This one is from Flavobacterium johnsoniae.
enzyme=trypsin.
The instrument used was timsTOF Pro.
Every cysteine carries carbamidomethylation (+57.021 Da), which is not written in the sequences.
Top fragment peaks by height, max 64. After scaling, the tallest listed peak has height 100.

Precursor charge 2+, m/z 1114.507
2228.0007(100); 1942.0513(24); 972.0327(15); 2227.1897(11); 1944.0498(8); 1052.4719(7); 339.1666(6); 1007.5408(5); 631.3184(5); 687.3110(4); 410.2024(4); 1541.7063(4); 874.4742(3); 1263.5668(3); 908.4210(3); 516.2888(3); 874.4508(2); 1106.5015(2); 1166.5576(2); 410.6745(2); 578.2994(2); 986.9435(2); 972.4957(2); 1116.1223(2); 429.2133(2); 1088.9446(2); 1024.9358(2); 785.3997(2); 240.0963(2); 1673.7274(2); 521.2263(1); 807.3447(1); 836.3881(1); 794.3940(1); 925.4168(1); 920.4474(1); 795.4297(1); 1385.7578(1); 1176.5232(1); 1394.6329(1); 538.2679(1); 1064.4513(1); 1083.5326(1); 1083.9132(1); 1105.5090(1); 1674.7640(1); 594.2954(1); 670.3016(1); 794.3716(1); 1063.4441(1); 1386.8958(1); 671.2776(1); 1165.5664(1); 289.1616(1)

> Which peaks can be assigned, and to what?
b2-H2O: 240.0963
y2: 289.1616
b3-H2O: 339.1666
b4-H2O: 410.2024
y4: 516.2888
b5-H2O: 538.2679
y5: 631.3184
b6: 687.3110
y6: 794.3716
y7: 908.4210
y9: 1052.4719
b9: 1063.4441
b9 13C: 1064.4513
prec-H2O 2+: 1105.5090
y10: 1165.5664
b10: 1176.5232
b11: 1263.5668
y12: 1394.6329
y13: 1541.7063
prec: 2228.0007

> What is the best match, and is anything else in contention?
EQVAQMFDNISGNYDNLNR
Estimated confidence: firm, 99%

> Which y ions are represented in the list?
y2, y4, y5, y6, y7, y9, y10, y12 and y13.

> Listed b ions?
b6, b9, b10 and b11.

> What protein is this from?
Demethylmenaquinone methyltransferase (menG, A0A1M5GM39), residues 17 to 35.